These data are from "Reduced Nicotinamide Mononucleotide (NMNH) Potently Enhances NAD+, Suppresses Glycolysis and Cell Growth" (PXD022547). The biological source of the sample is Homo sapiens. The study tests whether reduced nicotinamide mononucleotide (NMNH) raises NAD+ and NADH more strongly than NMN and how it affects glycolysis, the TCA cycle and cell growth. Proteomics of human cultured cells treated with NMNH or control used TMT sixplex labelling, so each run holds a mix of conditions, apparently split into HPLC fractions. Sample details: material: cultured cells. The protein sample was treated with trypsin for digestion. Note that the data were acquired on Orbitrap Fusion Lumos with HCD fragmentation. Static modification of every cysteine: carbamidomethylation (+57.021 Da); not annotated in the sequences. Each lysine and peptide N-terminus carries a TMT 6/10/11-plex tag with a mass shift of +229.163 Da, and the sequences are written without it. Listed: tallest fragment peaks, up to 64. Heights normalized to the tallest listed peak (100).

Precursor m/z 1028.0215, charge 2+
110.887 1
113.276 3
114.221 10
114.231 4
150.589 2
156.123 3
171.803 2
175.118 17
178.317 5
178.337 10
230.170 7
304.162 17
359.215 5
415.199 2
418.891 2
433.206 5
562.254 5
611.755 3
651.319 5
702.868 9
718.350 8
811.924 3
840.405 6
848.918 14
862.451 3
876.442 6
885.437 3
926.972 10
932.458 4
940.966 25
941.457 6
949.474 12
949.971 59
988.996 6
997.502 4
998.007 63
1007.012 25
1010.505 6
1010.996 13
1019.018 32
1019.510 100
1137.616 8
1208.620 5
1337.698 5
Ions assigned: {"y1 +R": 175.118, "y2 +E": 304.162, "y3 +E": 433.206, "y4 +E": 562.254, "y5 +R": 718.350, "y9^2": 702.868, "y11^2 +YE": 848.918, "b1 +E": 359.215, "b3 +YE": 651.319, "b5 +KE": 1137.616, "b7 +AE": 1337.698, "b9^2 +RE": 811.924, "b10^2 +E": 876.442, "b11^2 +E": 940.966, "y3-H2O": 415.199, "y11-NH3^2": 840.405, "b11-NH3^2": 932.458, "p-H2O^2": 1019.018, "p-NH3^2": 1019.510, "intact tag": 230.170}
Likeliest peptide: EYEKEAEREEER (99%)
Monoisotopic mass: 2054.0322 Da
Precursor mass error: -1.8 ppm
Intensity explained: 52%
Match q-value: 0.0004
Protein match: RNA-binding protein 25 (RBM25, P49756)
Stretches of unproven order: Y2-E3, K4-E5, A6-E7